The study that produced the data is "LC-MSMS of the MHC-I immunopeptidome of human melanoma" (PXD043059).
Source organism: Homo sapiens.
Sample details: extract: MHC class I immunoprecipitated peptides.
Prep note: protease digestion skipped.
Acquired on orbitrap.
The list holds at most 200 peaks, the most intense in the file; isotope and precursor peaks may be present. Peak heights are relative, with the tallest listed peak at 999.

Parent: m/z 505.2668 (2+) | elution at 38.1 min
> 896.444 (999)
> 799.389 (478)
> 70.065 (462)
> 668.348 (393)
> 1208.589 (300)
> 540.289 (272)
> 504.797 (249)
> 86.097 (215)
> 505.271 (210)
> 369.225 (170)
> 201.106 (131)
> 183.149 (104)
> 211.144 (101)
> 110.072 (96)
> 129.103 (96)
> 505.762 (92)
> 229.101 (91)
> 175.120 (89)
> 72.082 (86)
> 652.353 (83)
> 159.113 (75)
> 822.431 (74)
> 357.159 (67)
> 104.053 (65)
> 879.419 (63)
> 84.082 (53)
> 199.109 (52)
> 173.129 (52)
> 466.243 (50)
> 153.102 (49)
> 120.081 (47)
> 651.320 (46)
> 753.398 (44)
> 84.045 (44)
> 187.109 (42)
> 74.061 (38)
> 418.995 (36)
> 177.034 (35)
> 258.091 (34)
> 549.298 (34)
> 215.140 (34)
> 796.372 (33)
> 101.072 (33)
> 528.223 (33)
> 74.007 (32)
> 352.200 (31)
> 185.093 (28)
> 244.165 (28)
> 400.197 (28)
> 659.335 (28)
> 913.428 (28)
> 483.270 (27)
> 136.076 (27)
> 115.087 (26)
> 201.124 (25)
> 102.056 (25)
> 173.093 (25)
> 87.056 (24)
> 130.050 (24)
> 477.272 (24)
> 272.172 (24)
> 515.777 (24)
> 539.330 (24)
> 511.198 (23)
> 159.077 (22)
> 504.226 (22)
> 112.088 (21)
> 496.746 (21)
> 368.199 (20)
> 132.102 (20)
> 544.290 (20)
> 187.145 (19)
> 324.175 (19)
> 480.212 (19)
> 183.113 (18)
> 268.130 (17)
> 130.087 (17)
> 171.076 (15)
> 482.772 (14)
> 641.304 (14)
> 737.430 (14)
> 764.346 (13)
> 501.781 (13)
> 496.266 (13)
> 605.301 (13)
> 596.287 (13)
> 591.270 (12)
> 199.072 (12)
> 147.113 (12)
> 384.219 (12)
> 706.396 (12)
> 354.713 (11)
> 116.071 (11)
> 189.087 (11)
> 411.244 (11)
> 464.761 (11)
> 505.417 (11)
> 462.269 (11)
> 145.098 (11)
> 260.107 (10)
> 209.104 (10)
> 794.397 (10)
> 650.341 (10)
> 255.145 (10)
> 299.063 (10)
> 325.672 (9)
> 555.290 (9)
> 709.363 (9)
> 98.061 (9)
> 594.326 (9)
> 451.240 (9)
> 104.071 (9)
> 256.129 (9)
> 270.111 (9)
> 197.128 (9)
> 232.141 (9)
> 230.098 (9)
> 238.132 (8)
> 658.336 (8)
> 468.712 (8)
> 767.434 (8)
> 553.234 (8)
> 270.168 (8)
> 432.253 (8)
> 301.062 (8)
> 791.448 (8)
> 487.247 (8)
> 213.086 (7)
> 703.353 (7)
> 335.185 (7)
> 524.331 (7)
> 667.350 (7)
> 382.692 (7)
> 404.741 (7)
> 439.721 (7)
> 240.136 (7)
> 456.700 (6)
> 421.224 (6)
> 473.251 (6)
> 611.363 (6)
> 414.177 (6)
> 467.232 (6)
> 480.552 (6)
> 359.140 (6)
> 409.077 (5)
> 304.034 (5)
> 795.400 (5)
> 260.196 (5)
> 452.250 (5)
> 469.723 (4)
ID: LPMQGNPPR
Confidence: secure, 99%
Modified residues: none | Molecular formula: C43H72N14O12S | Calculated monoisotopic mass: 1008.5175 Da | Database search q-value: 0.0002
Assigned peaks: imm(P) 70.065, imm(Q-NH3) 84.045, imm(L/I) 86.097, imm(N) 87.056, imm(Q) 101.072, imm(M) 104.053, imm(R-NH3) 112.088, y1 175.120, a2 183.149, internal PM-CO 201.106, b2 211.144, internal PM 229.101, y2-NH3 255.145, internal MQ 260.107, y2 272.172, b3-H2O 324.175, y3-NH3 352.200, internal PMQ 357.159, y3 369.225, y7^2 400.197, y4-NH3 466.243, y4 483.270, parent-H2O^2 496.266, internal PMQGN 528.223, y5 540.289, b6 641.304, y6-NH3 651.320, y6 668.348, y7 799.389, y8-NH3 879.419, y8 896.444